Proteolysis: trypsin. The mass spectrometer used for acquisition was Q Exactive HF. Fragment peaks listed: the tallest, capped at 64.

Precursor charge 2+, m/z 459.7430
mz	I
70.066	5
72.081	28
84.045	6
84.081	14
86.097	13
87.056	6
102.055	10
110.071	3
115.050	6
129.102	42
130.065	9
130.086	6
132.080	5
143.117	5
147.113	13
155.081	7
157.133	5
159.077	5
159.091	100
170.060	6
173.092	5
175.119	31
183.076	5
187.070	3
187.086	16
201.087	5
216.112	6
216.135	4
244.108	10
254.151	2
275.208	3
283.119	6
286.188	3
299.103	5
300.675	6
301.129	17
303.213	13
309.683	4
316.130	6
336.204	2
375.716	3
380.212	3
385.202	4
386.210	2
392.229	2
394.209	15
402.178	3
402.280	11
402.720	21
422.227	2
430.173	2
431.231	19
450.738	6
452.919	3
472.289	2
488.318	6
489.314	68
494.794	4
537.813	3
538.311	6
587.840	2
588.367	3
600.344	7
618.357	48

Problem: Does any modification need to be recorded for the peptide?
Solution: Modifications to report: none.

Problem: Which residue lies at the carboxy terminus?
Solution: R (arginine).

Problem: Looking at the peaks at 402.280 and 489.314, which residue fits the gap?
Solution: Here the gap is 87.034, a match for serine (S) with its residue mass of 87.032.

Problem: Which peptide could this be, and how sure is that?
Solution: GGWESVKR [99%]

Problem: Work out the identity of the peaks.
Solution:
m/z 72.081: Imm-V
m/z 84.045: Imm-E-H2O
m/z 84.081: Imm-K-NH3
m/z 87.056: a2
m/z 102.055: Imm-E
m/z 115.050: b2
m/z 159.091: Imm-W
m/z 175.119: y1
m/z 216.112: int(GW-CO)
m/z 244.108: int(GW)
m/z 283.119: b3-H2O
m/z 286.188: y2-NH3
m/z 300.675: y5-H2O++
m/z 301.129: b3
m/z 303.213: y2
m/z 309.683: y5++
m/z 316.130: int(WE)
m/z 394.209: y6-NH3++
m/z 402.178: a4
m/z 402.280: y3
m/z 402.720: y6++
m/z 422.227: y7-H2O++
m/z 430.173: b4
m/z 431.231: y7++
m/z 450.738: precursor-H2O++
m/z 472.289: y4-NH3
m/z 489.314: y4
m/z 600.344: y5-H2O
m/z 618.357: y5

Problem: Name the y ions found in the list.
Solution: y1, y2, y3, y4, y5, y6 and y7.

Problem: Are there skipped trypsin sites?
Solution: 1, C-terminal to K7.

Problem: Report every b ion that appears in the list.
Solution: b2, b3 and b4.